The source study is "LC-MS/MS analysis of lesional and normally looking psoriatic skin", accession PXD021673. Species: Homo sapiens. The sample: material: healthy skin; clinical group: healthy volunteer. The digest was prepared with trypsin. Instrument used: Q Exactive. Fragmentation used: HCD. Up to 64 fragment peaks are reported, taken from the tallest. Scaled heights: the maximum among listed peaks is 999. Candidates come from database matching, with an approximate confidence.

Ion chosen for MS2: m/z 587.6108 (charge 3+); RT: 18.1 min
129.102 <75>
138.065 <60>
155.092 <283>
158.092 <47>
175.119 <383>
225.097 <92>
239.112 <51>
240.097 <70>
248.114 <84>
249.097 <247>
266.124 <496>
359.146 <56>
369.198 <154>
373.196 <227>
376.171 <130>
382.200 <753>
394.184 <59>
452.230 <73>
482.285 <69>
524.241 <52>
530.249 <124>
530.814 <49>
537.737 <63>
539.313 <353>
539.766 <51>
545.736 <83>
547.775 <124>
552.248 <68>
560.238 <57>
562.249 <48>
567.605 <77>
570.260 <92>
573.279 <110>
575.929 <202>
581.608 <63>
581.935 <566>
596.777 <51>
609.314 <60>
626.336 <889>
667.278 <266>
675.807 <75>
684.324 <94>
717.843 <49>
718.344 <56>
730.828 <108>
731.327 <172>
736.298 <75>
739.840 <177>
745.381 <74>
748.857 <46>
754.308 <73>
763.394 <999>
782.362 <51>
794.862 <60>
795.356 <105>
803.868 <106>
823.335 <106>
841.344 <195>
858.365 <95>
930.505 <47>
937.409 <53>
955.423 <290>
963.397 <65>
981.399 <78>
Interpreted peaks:
y(1) +R 175.12
y(3) +GH 369.20
y(4) +I 482.29
y(6) +SG 626.34
y(7) +H 763.39
y(7)²⁺ 382.20
y(10)²⁺ +SSR(cit) 547.78
y(13)²⁺ +SAD 684.32
b(2) +HQ 266.12
b(3) +Q 394.18
b(5) +SA 552.25
b(6) +D 667.28
b(7) +S 754.31
b(8) +S 841.34
y(1)-NH3 158.09
y(6)-NH3 609.31
y(7)-H2O 745.38
y(7)-H2O²⁺ 373.20
y(8)-NH3²⁺ 452.23
y(11)-NH3²⁺ 596.78
y(13)-NH3²⁺ 675.81
y(14)-NH3²⁺ 739.84
y(15)-NH3²⁺ 803.87
b(2)-H2O 248.11
b(2)-NH3 249.10
b(3)-H2O 376.17
b(7)-H2O 736.30
b(8)-H2O 823.34
b(9)-NH3 981.40
precursor-H2O³⁺ 581.61
precursor-NH3³⁺ 581.94
internal HS 225.10
Peptide call: HQQSADSSR(cit)HSGIGHR
Probability: 0.90
Modifications: citrullination on R9; Formula: C69H109N29O26; Precursor mass error: +0.4 ppm; Matched intensity: 69%; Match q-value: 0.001; Source protein: Filaggrin (FLG, P20930); Neutral mass: 1759.811 Da